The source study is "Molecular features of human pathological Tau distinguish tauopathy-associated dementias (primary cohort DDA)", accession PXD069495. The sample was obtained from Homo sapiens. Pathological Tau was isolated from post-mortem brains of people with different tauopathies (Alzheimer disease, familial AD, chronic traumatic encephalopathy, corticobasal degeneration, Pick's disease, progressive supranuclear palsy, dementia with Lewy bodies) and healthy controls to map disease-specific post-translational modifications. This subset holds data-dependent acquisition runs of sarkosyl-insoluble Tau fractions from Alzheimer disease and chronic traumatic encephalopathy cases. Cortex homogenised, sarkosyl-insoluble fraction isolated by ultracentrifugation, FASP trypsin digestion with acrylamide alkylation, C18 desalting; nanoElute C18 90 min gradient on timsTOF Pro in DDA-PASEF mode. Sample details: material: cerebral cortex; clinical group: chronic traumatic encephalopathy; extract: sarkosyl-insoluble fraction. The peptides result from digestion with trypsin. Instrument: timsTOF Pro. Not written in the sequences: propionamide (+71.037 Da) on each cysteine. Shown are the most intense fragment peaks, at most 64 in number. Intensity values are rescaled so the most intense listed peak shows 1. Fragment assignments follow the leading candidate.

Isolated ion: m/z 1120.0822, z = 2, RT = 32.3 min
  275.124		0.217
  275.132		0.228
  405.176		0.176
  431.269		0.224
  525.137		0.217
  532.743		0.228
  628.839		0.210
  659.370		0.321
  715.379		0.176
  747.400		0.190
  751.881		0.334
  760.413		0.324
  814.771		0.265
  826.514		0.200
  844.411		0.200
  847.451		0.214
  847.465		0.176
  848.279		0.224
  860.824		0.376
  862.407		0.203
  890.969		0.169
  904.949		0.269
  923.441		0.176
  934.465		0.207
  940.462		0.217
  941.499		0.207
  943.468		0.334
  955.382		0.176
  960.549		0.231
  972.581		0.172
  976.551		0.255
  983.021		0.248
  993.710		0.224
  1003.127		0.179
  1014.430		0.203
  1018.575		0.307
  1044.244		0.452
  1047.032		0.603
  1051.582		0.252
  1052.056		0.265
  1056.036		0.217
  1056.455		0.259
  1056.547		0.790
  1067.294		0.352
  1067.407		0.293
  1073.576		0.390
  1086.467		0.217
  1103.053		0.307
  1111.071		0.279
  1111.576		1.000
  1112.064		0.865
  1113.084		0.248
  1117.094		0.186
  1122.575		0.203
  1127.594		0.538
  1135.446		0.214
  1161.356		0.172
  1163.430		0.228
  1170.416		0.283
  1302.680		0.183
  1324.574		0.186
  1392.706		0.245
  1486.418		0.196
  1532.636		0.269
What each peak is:
y4+: 431.27
y6+: 659.37
y7+: 760.41
y8+: 847.45
y18++: 983.02
b2+: 275.12
b7+: 844.41
b8+: 943.47
b9+: 1056.55
b10+: 1127.59
b12+: 1392.71
b16++: 904.95
b17++: 940.46
b19++: 1047.03
precursor-H2O++: 1111.07
precursor-NH3++: 1111.58
Candidates, best first:
#1 HHVLQNDVLAHQSTVEAVNK - confident, 99%
Modified residues: none
Elemental formula: C96H155N31O31
Mass error: -0.3 ppm
Protein: Dystonin (DST, Q03001)
Neutral mass: 2238.150 Da